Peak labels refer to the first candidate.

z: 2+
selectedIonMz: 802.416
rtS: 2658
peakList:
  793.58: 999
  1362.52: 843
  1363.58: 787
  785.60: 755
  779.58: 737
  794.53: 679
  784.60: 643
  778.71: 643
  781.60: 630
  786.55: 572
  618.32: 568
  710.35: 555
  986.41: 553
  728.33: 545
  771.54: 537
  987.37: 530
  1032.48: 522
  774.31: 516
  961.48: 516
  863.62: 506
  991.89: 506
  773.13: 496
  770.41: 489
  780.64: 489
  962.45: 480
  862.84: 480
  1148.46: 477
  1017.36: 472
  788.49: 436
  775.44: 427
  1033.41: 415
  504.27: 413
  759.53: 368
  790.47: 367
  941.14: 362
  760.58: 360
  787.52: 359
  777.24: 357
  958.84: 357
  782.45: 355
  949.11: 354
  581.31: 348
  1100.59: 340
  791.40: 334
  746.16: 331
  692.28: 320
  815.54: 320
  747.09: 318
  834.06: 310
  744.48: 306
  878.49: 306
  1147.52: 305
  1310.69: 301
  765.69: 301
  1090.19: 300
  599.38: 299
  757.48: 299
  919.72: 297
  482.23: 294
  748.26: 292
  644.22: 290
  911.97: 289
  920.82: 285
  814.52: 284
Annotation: 504.27 y4, 618.32 y5, 961.48 y8, 1147.52 y9, 1362.52 y11, 757.48 b6, 986.41 b8, 1100.59 b9, 599.38 b10 2+, 1310.69 b11, 793.58 prec-H2O 2+, 1363.58 y11 isotope
Candidate sequences:
- LKSQWNNDNPLFK: secure, 99%
Modified residues: none
Molecular formula: C73H110N20O21
Theoretical neutral mass: 1602.8154 Da
Intensity explained: 22%
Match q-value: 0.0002
Protein match: Integrin beta-2 (Itgb2, P11835)
Measured neutral mass: 1602.817 Da

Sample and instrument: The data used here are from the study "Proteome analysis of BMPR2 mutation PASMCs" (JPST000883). The origin of the sample is Mus musculus. Recorded for this sample: material: pulmonary artery smooth muscle cells; genotype: BMPR2 mutant, PERK conditional knockout; treatment: hypoxia. Digestion: trypsin. Spectra from Orbitrap Fusion ETD. Fragment m/z values are accurate only to about 0.5.